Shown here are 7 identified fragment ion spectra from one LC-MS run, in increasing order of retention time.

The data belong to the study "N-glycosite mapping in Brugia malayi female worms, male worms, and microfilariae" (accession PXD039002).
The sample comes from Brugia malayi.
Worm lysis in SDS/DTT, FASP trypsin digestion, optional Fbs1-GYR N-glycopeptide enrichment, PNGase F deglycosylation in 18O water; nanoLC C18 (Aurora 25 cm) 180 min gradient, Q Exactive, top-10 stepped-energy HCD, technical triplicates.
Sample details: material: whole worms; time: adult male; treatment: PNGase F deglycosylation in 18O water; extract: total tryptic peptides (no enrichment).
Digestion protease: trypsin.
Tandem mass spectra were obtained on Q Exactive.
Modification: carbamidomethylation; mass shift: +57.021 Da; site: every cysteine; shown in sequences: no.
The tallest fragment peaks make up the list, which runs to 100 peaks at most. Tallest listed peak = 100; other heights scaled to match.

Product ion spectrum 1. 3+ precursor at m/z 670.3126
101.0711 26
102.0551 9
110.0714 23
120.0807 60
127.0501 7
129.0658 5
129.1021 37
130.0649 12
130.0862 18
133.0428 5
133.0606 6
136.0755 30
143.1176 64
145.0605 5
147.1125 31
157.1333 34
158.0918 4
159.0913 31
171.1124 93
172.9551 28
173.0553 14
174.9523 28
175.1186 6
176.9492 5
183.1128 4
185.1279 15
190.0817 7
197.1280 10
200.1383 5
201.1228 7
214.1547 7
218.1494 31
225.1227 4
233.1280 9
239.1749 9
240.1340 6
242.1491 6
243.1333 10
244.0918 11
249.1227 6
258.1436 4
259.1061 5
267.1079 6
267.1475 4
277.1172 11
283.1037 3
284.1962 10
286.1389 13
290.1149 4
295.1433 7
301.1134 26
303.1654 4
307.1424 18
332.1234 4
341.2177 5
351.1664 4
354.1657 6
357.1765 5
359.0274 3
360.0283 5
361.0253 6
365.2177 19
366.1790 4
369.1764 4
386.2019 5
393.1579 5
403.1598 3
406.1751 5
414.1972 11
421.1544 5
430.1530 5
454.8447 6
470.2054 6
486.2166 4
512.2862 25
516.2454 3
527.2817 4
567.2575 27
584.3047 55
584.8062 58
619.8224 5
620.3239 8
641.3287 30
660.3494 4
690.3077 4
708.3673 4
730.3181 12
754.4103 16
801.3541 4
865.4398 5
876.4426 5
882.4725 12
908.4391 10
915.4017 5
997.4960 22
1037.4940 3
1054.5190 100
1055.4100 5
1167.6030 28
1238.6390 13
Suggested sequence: GSLAIHEEAWNAYPYCK, 0.99
Identified fragments: 147.1125: y1, 307.1424: y2, 470.2054: y3, 567.2575: y4, 730.3181: y5, 801.3541: y6, 915.4017: y7, 145.0605: b2, 258.1436: b3, 708.3673: b7, 908.4391: b9, 129.1021: y1-H2O, 130.0862: y1-NH3, 290.1149: y2-NH3, 127.0501: b2-H2O, 240.1340: b3-H2O, 102.0551: imm E, 110.0714: imm H, 133.0428: imm C(cam), 136.0755: imm Y, 159.0913: imm W

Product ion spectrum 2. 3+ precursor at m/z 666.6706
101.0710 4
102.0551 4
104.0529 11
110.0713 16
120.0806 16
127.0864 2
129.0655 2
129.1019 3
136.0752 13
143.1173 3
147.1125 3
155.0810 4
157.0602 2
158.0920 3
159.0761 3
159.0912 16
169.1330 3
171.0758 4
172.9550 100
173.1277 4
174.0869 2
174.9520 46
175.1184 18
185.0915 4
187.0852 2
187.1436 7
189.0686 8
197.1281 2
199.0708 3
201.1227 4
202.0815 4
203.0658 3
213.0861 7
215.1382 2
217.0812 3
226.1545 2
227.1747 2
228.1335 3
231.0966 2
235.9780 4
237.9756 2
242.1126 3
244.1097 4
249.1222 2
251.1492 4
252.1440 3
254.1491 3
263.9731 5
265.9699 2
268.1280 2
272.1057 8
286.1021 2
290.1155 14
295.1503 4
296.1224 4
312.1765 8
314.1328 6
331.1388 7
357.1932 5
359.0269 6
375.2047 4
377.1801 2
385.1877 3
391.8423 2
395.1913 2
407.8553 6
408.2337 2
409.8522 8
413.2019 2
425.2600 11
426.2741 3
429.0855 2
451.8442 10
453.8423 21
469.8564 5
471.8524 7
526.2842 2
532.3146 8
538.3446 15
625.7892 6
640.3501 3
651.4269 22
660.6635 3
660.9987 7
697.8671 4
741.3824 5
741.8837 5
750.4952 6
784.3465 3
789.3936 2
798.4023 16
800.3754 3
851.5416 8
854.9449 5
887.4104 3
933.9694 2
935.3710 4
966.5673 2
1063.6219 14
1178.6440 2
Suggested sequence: MGTINSDTDPDTVIILHR, 0.99
Identified fragments: 175.1184: y1, 312.1765: y2, 425.2600: y3, 538.3446: y4, 651.4269: y5, 750.4952: y6, 851.5416: y7, 426.2741: y7²⁺, 966.5673: y8, 1063.6219: y9, 532.3146: y9²⁺, 1178.6440: y10, 640.3501: y11²⁺, 697.8671: y12²⁺, 741.3824: y13²⁺, 798.4023: y14²⁺, 854.9449: y15²⁺, 933.9694: y17²⁺, 189.0686: b2, 290.1155: b3, 935.3710: b9, 158.0920: y1-NH3, 295.1503: y2-NH3, 408.2337: y3-NH3, 789.3936: y14-H2O²⁺, 272.1057: b3-H2O, 385.1877: b4-H2O, 660.6635: p-H2O³⁺, 296.1224: internal-TDP-H2O, 314.1328: internal-TDP, 413.2019: internal-PDTV, 526.2842: internal-PDTVI, 104.0529: imm M, 110.0713: imm H, 741.8837: y13²⁺ isotope

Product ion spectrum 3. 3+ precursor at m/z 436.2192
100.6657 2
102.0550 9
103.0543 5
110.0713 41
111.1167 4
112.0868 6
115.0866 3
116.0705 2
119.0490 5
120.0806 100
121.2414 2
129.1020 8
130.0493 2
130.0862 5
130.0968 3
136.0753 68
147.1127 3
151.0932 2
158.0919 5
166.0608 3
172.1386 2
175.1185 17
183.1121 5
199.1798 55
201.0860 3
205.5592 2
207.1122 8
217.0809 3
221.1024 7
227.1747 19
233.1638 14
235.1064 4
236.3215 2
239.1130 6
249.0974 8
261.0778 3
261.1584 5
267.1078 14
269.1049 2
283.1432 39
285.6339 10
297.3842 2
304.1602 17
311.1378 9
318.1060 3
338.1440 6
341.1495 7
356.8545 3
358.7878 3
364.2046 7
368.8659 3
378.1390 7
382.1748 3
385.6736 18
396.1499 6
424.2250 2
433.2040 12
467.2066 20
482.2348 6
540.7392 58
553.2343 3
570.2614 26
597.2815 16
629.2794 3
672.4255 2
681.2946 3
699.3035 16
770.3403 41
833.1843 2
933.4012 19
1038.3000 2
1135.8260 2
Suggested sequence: LLFYAEHEER, 0.99
Identified fragments: 175.1185: y1, 304.1602: y2, 433.2040: y3, 570.2614: y4, 285.6339: y4²⁺, 699.3035: y5, 770.3403: y6, 385.6736: y6²⁺, 933.4012: y7, 467.2066: y7²⁺, 540.7392: y8²⁺, 597.2815: y9²⁺, 227.1747: b2, 158.0919: y1-NH3, 553.2343: y4-NH3, 681.2946: y5-H2O, 341.1495: y5-H2O²⁺, 199.1798: a2, 201.0860: internal-AE, 207.1122: internal-YA-CO, 233.1638: internal-LF-CO, 235.1064: internal-YA, 239.1130: internal-EH-CO, 249.0974: internal-EH-H2O, 261.1584: internal-LF, 267.1078: internal-EH, 283.1432: internal-FY-CO, 311.1378: internal-FY, 338.1440: internal-AEH, 378.1390: internal-EHE-H2O, 382.1748: internal-FYA, 396.1499: internal-EHE, 424.2250: internal-LFY, 102.0550: imm E, 110.0713: imm H, 112.0868: imm R-NH3, 120.0806: imm F, 136.0753: imm Y

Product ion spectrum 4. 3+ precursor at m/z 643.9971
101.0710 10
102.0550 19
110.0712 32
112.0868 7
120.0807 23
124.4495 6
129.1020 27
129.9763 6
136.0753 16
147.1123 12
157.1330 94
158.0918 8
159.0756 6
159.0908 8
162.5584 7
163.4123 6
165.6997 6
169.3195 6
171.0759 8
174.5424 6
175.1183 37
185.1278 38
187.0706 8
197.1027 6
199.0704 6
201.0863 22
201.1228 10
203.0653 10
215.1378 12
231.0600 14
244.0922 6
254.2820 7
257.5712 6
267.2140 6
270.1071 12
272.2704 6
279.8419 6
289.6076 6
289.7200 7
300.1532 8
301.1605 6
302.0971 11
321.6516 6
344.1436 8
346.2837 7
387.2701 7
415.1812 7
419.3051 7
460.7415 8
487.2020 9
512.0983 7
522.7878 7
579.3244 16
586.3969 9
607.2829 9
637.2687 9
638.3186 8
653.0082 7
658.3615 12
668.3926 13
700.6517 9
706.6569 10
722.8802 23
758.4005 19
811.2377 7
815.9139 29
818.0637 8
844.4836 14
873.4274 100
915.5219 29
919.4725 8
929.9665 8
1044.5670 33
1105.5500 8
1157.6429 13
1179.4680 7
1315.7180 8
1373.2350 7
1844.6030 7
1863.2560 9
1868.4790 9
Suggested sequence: ALDDAESALEAEEAKVLR, 0.99
Identified fragments: 175.1183: y1, 387.2701: y3, 586.3969: y5, 844.4836: y7, 915.5219: y8, 1044.5670: y9, 522.7878: y9²⁺, 1157.6429: y10, 579.3244: y10²⁺, 1315.7180: y12, 658.3615: y12²⁺, 722.8802: y13²⁺, 758.4005: y14²⁺, 815.9139: y15²⁺, 873.4274: y16²⁺, 929.9665: y17²⁺, 185.1278: b2, 300.1532: b3, 415.1812: b4, 158.0918: y1-NH3, 157.1330: a2, 638.3186: p-NH3³⁺, 159.0756: internal-SA, 187.0706: internal-DA, 201.0863: internal-AE, 203.0653: internal-DD-CO, 231.0600: internal-DD, 302.0971: internal-DDA, 344.1436: internal-LDD, 102.0550: imm E, 112.0868: imm R-NH3

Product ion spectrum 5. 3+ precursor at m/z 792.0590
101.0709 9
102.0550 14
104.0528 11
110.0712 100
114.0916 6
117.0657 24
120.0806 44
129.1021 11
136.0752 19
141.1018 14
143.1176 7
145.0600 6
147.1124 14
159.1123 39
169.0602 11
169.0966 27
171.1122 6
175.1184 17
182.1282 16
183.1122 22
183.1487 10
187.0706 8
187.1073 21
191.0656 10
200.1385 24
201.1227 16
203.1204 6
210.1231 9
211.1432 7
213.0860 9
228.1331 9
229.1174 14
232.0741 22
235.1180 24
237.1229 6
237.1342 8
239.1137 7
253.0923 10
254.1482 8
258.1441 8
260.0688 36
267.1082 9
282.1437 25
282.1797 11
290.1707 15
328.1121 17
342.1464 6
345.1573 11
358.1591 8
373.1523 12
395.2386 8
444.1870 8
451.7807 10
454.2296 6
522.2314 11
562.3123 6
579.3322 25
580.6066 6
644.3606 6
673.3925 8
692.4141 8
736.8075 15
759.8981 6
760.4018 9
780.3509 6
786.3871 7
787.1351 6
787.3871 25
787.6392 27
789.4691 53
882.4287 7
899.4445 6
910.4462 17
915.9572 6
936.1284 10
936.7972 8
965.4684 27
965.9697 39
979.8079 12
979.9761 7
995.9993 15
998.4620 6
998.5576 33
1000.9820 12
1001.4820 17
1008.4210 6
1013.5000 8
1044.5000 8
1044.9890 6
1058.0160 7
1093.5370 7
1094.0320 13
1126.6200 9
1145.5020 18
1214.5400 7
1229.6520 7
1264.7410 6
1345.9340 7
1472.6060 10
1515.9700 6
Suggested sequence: YTEALHETAEPDDLPLPHVAR, 0.90
Identified fragments: 175.1184: y1, 579.3322: y5, 290.1707: y5²⁺, 692.4141: y6, 789.4691: y7, 395.2386: y7²⁺, 451.7807: y8²⁺, 1229.6520: y11, 1145.5020: b10, 1472.6060: b13, 736.8075: b13²⁺, 562.3123: y5-NH3, 998.4620: b9-H2O, 237.1229: a2, 786.3871: p-NH3³⁺, 328.1121: internal-PDD, 102.0550: imm E, 110.0712: imm H, 136.0752: imm Y

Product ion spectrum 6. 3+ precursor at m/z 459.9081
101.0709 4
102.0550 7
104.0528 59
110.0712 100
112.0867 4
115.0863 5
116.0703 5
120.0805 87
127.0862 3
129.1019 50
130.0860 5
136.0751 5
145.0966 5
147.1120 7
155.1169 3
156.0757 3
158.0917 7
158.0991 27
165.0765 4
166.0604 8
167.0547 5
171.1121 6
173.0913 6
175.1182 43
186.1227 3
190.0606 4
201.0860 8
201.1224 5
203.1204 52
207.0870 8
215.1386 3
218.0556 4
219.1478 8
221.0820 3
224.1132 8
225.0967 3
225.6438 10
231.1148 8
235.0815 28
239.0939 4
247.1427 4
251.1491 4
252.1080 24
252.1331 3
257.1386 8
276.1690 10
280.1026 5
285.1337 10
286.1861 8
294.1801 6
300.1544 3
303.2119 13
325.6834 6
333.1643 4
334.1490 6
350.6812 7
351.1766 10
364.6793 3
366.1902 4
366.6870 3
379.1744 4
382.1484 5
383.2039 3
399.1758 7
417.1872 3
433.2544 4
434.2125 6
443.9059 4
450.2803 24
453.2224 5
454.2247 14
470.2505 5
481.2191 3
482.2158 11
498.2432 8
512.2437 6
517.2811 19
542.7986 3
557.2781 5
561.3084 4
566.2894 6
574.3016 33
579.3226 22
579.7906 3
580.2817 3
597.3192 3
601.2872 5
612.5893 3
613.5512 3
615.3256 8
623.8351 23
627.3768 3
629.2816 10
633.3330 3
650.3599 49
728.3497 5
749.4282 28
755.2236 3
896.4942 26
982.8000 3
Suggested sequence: MVNHFVAEFKR, 0.99
Identified fragments: 175.1182: y1, 303.2119: y2, 450.2803: y3, 225.6438: y3²⁺, 579.3226: y4, 650.3599: y5, 325.6834: y5²⁺, 749.4282: y6, 896.4942: y7, 517.2811: y8²⁺, 574.3016: y9²⁺, 383.2039: y9³⁺, 623.8351: y10²⁺, 231.1148: b2, 482.2158: b4, 629.2816: b5, 728.3497: b6, 364.6793: b6²⁺, 158.0917: y1-NH3, 286.1861: y2-NH3, 433.2544: y3-NH3, 561.3084: y4-H2O, 633.3330: y5-NH3, 615.3256: y10-NH3²⁺, 203.1204: a2, 454.2247: a4, 601.2872: a5, 171.1121: internal-VA, 173.0913: internal-AE-CO, 201.0860: internal-AE, 219.1478: internal-FV-CO, 224.1132: internal-NH-CO, 247.1427: internal-FV, 252.1080: internal-NH, 257.1386: internal-HF-CO, 276.1690: internal-FK, 285.1337: internal-HF, 300.1544: internal-VAE, 351.1766: internal-VNH, 399.1758: internal-NHF, 498.2432: internal-VNHF, 102.0550: imm E, 104.0528: imm M, 110.0712: imm H, 112.0867: imm R-NH3, 120.0805: imm F

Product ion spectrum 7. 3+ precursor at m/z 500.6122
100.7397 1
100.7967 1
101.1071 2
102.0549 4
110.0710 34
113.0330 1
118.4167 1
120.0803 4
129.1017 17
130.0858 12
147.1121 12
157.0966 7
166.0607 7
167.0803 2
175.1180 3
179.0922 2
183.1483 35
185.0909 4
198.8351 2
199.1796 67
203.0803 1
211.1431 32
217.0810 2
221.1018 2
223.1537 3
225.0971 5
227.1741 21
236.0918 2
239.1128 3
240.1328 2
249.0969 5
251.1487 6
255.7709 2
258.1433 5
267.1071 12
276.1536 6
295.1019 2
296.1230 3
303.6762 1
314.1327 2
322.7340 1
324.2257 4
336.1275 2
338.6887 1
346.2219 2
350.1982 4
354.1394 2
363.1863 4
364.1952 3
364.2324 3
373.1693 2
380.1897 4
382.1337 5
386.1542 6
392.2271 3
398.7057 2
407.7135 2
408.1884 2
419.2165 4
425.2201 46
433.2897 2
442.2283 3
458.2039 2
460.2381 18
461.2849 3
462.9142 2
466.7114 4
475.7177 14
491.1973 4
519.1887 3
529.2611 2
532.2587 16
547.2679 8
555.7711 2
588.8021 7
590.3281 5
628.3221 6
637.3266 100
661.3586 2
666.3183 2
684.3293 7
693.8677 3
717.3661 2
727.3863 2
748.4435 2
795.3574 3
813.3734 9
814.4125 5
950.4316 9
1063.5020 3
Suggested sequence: LLPLIHEHSPSEK, 0.99
Identified fragments: 147.1121: y1, 276.1536: y2, 363.1863: y3, 460.2381: y4, 547.2679: y5, 684.3293: y6, 813.3734: y7, 950.4316: y8, 475.7177: y8²⁺, 1063.5020: y9, 532.2587: y9²⁺, 588.8021: y10²⁺, 637.3266: y11²⁺, 425.2201: y11³⁺, 693.8677: y12²⁺, 462.9142: y12³⁺, 227.1741: b2, 324.2257: b3, 129.1017: y1-H2O, 130.0858: y1-NH3, 258.1433: y2-H2O, 442.2283: y4-H2O, 529.2611: y5-H2O, 666.3183: y6-H2O, 795.3574: y7-H2O, 466.7114: y8-H2O²⁺, 628.3221: y11-H2O²⁺, 199.1796: a2, 157.0966: internal-SP-CO, 167.0803: internal-SP-H2O, 183.1483: internal-LP-CO, 185.0909: internal-SP, 211.1431: internal-LP, 217.0810: internal-SE, 223.1537: internal-IH-CO, 225.0971: internal-HS, 239.1128: internal-HE-CO, 249.0969: internal-HE-H2O, 251.1487: internal-IH, 267.1071: internal-HE, 296.1230: internal-PSE-H2O, 314.1327: internal-PSE, 336.1275: internal-EHS-H2O, 354.1394: internal-EHS, 364.2324: internal-LIH, 380.1897: internal-IHE, 461.2849: internal-PLIH, 491.1973: internal-HEHS, 590.3281: internal-PLIHE, 727.3863: internal-PLIHEH, 101.1071: imm K, 102.0549: imm E, 110.0710: imm H